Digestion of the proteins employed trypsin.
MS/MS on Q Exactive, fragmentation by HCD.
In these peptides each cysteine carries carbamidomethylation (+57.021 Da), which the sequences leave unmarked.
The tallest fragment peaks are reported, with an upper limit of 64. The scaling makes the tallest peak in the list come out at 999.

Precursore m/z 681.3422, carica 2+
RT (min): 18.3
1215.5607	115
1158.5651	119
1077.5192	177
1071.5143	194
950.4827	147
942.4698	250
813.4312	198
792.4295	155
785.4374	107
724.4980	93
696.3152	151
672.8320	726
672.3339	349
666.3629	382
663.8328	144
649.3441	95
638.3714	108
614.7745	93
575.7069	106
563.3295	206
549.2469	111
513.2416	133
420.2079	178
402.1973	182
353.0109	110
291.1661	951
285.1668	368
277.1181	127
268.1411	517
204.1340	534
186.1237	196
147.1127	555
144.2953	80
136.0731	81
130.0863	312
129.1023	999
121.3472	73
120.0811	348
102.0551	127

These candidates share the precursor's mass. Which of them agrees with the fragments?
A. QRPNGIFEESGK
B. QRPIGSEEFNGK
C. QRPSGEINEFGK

Selected: A, QRPNGIFEESGK. Matched b and y ions stand at 14 for A, 6 for B and 6 for C.

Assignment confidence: 0.99
Peak annotations: imm. E 102.0551, imm. F 120.0811, y1-H2O 129.1023, y1-NH3 130.0863, y1 147.1127, y2-H2O 186.1237, y2 204.1340, b2-NH3 268.1411, int FE 277.1181, b2 285.1668, y3 291.1661, y4-H2O 402.1973, y4 420.2079, y5 549.2469, a6 638.3714, b6-NH3 649.3441, b6 666.3629, prec-H2O++ 672.3339, prec-NH3++ 672.8320, y6 696.3152, a7 785.4374, b7 813.4312, b8 942.4698, b9 1071.5143, y10 1077.5192, b10 1158.5651, b11 1215.5607